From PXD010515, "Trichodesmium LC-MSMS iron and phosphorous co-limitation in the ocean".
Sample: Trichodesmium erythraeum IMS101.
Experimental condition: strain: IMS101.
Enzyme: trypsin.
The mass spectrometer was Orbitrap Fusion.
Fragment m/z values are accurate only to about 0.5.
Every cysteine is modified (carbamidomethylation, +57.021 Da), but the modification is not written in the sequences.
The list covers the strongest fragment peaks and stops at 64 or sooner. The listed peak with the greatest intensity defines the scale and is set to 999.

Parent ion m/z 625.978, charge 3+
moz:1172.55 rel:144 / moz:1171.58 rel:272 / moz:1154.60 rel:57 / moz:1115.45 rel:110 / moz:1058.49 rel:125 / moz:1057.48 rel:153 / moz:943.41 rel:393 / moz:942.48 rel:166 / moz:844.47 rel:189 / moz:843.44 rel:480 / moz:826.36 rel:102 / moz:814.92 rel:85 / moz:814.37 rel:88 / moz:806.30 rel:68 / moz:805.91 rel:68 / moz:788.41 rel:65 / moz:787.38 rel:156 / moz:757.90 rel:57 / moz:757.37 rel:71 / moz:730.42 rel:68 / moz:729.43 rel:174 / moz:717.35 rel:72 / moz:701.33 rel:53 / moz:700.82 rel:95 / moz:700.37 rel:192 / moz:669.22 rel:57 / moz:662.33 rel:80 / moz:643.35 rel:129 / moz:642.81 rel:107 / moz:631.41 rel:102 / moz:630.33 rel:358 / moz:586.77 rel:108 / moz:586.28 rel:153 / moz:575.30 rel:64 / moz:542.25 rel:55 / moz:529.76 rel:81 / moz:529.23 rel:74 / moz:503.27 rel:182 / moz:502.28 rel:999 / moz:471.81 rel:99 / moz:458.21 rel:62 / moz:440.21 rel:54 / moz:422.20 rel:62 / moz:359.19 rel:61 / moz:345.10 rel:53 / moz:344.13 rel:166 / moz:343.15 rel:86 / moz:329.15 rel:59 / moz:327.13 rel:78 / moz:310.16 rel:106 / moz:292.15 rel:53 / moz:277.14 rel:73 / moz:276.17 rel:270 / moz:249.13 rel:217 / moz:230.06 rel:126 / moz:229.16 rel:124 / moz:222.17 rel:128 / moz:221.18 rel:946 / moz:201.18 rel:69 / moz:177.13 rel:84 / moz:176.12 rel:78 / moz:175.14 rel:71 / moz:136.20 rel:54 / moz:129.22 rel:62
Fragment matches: y1 175.14, y2 276.17, y4 502.28, y5 630.33, y6 729.43, y7 843.44, y7++ 422.20, y8 942.48, y8++ 471.81, y9 1057.48, y9++ 529.76, y10 1171.58, y10++ 586.28, y11++ 642.81, y12++ 700.37, y13++ 757.37, y14++ 814.37, b2 249.13, y7-NH3 826.36, y10-NH3 1154.60, a2 221.18, y4 iso1 503.27, y5 iso1 631.41, y6 iso1 730.42, y7 iso1 844.47, y9 iso1 1058.49, y10 iso1 1172.55
Sequences that fit: {"TFNNDLNDVNVKPETR": "99%"}
Modified residues: none | Molecular formula: C79H126N24O29 | Monoisotopic mass: 1874.9123 Da | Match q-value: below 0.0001 | Source protein: Uncharacterized protein (Tery_3949, Q10XP7) | Protein positions: 2-17 | Protein's organism: Trichodesmium erythraeum | Order not fixed by the main ion series: T1-F2, P13-E14